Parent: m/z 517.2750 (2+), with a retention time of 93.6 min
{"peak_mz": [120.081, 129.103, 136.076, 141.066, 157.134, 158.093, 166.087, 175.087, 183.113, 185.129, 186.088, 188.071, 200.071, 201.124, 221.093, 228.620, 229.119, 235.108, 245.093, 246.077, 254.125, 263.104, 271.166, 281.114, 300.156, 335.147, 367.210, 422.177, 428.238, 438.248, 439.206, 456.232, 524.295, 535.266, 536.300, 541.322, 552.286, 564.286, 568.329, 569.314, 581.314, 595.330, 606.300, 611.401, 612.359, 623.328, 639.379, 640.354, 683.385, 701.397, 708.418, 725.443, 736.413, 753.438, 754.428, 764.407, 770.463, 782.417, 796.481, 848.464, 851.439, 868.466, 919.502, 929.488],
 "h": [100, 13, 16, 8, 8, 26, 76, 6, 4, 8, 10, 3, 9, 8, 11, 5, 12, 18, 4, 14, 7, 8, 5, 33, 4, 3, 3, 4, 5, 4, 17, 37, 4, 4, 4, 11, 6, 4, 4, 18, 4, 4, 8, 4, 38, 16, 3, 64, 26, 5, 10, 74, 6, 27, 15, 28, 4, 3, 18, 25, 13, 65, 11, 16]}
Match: NANRIALDF
P(correct): 0.99
Close rivals: none found
Chemical formula: C45H72N14O14
Precursor mass error: +0.2 ppm
Intensity explained: 71%
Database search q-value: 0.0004
From protein: Galectin-3 (LGALS3, P17931)
Position in protein: 141-149
Precursor neutral mass: 1032.535 Da
Order not shown by the fragments: N3-R4
What each peak is: 120.08: F immonium, 157.13: int(IA-CO), 158.09: a2, 166.09: y1, 185.13: int(IA), 186.09: b2, 201.12: int(LD-CO), 228.62: b4^2+, 229.12: int(LD), 263.10: y2-H2O, 281.11: y2, 300.16: int(ALD), 428.24: a4, 439.21: b4-NH3, 456.23: b4, 541.32: a5, 552.29: b5-NH3, 569.31: b5, 612.36: a6, 623.33: b6-NH3, 640.35: b6, 725.44: a7, 736.41: b7-NH3, 753.44: b7, 848.46: y7, 851.44: b8-NH3, 868.47: b8, 919.50: y8

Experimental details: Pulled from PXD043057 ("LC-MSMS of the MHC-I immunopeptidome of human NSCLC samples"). The sample was prepared from Homo sapiens. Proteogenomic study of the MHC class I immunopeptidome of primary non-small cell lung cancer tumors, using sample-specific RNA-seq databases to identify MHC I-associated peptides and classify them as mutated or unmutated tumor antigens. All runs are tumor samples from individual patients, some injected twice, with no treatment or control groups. Recorded for this sample: material: lung tumor tissue; clinical group: non-small cell lung carcinoma; extract: MHC class I immunoprecipitation (W6/32), eluted peptides. Take into account that no protease digestion was applied to these peptides. The instrument in this experiment was orbitrap.